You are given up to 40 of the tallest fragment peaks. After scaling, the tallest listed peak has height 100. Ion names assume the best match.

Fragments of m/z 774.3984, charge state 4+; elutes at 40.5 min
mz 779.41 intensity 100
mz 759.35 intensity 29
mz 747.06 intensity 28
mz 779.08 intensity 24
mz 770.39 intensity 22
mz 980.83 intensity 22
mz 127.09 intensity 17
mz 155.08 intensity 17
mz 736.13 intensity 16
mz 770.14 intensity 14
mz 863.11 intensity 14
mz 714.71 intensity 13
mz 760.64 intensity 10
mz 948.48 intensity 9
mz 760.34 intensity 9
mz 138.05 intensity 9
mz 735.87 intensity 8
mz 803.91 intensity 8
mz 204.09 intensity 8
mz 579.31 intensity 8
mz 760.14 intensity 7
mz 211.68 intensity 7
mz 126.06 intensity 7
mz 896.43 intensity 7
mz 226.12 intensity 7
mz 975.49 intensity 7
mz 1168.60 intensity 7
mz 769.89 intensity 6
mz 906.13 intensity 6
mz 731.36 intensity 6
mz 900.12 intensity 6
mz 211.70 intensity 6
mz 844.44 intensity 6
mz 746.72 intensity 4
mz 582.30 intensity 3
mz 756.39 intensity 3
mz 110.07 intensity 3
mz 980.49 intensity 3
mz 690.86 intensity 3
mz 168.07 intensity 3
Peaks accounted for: y13++ at 690.86, y15++ +PQ[Deamidated] at 803.91, y20+++ at 714.71, y21+++ +P at 747.06, y22++ +P at 1168.60, y22+++ at 779.41, y25+++ +GGH at 863.11, y27+++ +QQ at 948.48, y28+++ +P at 980.83, y29++++ +P at 760.14, b2+ +GP at 155.08, b8+ at 759.35, b15-H2O++ at 735.87, a2+ at 127.09, a8+ at 731.36, precursor-H2O++++ at 769.89, precursor-NH3++++ at 770.14, internal PQ at 226.12, Imm-H at 110.07, precursor-NH3++++ M+1 at 770.39
Best hit: GPPQQGGHPPPPQGRPQ[Deamidated]GPPQQGGHPRPPR
Confidence: 0.65
Not ruled out: GPPQQGGHPPPPQGRPQGPPQ[Deamidated]QGGHPRPPR (0.10); GPPQQGGHPPPPQGRPQGPPQQ[Deamidated]GGHPRPPR (0.10)
The fragments leave the site open.

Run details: Organism(s): Homo sapiens. Experimental condition: material: stimulated saliva; extract: LysC and trypsin digest; method: nano-LC C18 reversed phase, Q Exactive HF, top12 DDA HCD. Fragmented using HCD.